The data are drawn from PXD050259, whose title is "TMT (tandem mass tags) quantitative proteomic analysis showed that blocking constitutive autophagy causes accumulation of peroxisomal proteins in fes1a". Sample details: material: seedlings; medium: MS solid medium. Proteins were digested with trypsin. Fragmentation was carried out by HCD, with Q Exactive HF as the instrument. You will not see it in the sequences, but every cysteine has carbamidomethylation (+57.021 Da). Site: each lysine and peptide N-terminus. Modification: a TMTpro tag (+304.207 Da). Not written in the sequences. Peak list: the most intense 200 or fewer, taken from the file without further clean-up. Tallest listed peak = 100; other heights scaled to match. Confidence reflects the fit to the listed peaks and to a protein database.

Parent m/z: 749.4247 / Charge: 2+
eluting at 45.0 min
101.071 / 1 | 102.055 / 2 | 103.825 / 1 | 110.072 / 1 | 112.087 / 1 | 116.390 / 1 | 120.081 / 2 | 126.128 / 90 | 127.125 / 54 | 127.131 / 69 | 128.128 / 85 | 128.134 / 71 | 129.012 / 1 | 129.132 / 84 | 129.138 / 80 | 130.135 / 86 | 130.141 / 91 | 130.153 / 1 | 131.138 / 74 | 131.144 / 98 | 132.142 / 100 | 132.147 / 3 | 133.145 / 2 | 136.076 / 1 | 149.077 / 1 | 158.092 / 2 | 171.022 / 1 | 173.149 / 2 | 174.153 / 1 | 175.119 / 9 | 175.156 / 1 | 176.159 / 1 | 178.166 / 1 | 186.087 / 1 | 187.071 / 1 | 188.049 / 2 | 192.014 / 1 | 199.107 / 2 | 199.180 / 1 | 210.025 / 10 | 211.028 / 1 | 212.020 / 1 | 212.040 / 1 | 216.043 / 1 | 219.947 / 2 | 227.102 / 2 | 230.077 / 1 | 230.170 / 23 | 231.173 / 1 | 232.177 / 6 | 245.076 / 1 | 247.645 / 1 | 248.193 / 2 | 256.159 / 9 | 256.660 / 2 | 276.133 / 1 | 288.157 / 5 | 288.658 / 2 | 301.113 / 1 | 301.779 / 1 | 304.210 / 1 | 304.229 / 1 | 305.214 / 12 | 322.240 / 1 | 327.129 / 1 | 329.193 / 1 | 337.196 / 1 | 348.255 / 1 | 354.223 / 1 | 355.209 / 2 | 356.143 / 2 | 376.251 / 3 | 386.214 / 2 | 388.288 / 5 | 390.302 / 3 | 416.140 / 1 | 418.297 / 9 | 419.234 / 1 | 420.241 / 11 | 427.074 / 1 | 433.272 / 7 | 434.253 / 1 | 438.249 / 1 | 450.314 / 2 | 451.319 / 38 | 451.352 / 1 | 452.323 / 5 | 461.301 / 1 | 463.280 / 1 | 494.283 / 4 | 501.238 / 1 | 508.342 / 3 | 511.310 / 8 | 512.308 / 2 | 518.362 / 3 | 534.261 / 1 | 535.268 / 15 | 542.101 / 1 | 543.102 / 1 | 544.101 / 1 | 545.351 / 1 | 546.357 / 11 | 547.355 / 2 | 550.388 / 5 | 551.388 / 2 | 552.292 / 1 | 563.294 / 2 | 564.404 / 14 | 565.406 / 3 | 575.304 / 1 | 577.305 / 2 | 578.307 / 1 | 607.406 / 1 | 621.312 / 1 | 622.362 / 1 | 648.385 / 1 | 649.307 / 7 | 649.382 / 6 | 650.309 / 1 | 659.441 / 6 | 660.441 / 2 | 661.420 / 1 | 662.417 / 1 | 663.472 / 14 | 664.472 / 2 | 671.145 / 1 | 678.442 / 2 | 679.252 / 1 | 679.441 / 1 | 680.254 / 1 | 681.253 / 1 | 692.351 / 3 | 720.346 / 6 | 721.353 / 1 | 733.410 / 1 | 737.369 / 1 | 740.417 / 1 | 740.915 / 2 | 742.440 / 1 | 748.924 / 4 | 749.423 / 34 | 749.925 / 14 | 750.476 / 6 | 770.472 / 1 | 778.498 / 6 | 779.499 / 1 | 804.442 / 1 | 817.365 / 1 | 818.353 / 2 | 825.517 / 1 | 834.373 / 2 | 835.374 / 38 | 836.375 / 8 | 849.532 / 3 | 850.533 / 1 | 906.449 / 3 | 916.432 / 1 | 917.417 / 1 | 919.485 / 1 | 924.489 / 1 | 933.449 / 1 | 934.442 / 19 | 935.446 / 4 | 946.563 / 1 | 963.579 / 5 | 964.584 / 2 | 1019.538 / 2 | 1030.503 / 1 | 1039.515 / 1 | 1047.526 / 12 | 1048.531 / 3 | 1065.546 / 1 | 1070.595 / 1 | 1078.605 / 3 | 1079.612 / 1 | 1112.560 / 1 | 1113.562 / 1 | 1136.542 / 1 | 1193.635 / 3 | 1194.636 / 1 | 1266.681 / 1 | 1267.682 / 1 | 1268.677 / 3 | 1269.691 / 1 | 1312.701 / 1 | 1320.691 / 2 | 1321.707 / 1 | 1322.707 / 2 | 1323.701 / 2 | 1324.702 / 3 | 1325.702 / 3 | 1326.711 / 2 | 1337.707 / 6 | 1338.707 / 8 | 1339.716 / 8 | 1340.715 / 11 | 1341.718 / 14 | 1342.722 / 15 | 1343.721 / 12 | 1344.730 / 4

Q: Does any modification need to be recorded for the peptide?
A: No.

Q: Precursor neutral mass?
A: 1496.835 Da, calculated as (m/z − 1.00728) × 2.

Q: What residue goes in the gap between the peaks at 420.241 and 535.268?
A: Between the peaks lies a gap of 115.027, matching aspartate (D), for which the residue mass is 115.027.

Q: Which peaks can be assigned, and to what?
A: 451.319 = y1 +K, 564.404 = y2 +L, 663.472 = y3 +V, 778.498 = y4 +D, 849.532 = y5 +A, 963.579 = y6 +N, 1078.605 = y7 +D, 420.241 = b1 +D, 535.268 = b2 +D, 649.307 = b3 +N, 720.346 = b4 +A, 835.374 = b5 +D, 934.442 = b6 +V, 1047.526 = b7 +L, 817.365 = b5-18, 818.353 = b5-17, 916.432 = b6-18, 917.417 = b6-17, 1030.503 = b7-17, 621.312 = a3, 692.351 = a4, 906.449 = a6, 1019.538 = a7, 740.417 = prec-18(2+), 740.915 = prec-17(2+), 749.423 = prec(2+), 158.092 = int(NA-28), 186.087 = int(NA), 187.071 = int(AD), 230.077 = int(DN), 301.113 = int(DNA), 416.140 = int(DNAD), 305.214 = cleaved tag, 126.128 = reporter ion, 127.125 = reporter ion, 127.131 = reporter ion, 128.128 = reporter ion, 128.134 = reporter ion, 129.132 = reporter ion, 129.138 = reporter ion, 130.135 = reporter ion, 130.141 = reporter ion, 131.138 = reporter ion, 131.144 = reporter ion, 132.142 = reporter ion, 132.147 = reporter ion, 133.145 = reporter ion, 452.323 = y1 M+1, 565.406 = y2 M+1, 650.309 = b3 M+1, 664.472 = y3 M+1, 721.353 = b4 M+1, 749.925 = prec(2+) M+1, 779.499 = y4 M+1, 836.375 = b5 M+1, 850.533 = y5 M+1, 935.446 = b6 M+1, 964.584 = y6 M+1, 1048.531 = b7 M+1, 1079.612 = y7 M+1

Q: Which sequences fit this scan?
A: DDNADVLK 99%

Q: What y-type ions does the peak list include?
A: y1, y2, y3, y4, y5, y6 and y7.

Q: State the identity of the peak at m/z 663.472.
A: Identity of m/z 663.472: y3 - the last 3 residues (VLK), charge 1+.